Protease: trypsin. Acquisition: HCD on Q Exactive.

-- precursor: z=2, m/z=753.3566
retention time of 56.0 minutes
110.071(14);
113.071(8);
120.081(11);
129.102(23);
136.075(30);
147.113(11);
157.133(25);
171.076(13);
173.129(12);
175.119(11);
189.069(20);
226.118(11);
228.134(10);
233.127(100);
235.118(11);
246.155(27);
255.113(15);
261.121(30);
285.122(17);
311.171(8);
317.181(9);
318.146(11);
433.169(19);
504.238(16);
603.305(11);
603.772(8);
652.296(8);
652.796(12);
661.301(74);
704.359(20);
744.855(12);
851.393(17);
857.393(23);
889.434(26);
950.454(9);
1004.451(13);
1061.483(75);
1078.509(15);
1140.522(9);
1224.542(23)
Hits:
- ALPYGDGQTVEEAR - good
Calculated mass: 1504.7158 Da
Explained intensity: 66%
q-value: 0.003
Observed mass: 1504.699 Da
Cleavage: one end was not made by the enzyme
Order not shown by the fragments: A1-L2, G7-Q8
Ion assignments:
110.071(14) "none";
113.071(8) "none";
120.081(11) "none";
129.102(23) "none";
136.075(30) "Y immonium";
147.113(11) "none";
157.133(25) "a2+";
171.076(13) "none";
173.129(12) "none";
175.119(11) "y1+";
189.069(20) "none";
226.118(11) "none";
228.134(10) "none";
233.127(100) "internal PY-CO";
235.118(11) "none";
246.155(27) "y2+";
255.113(15) "none";
261.121(30) "internal PY";
285.122(17) "none";
311.171(8) "none";
317.181(9) "none";
318.146(11) "none";
433.169(19) "internal PYGD";
504.238(16) "y4+";
603.305(11) "y5+";
603.772(8) "y11-H2O++";
652.296(8) "y12-H2O++";
652.796(12) "y12-NH3++";
661.301(74) "y12++";
704.359(20) "y6+";
744.855(12) "precursor-NH3++";
851.393(17) "none";
857.393(23) "none";
889.434(26) "y8+";
950.454(9) "none";
1004.451(13) "y9+";
1061.483(75) "y10+";
1078.509(15) "none";
1140.522(9) "none";
1224.542(23) "y11+"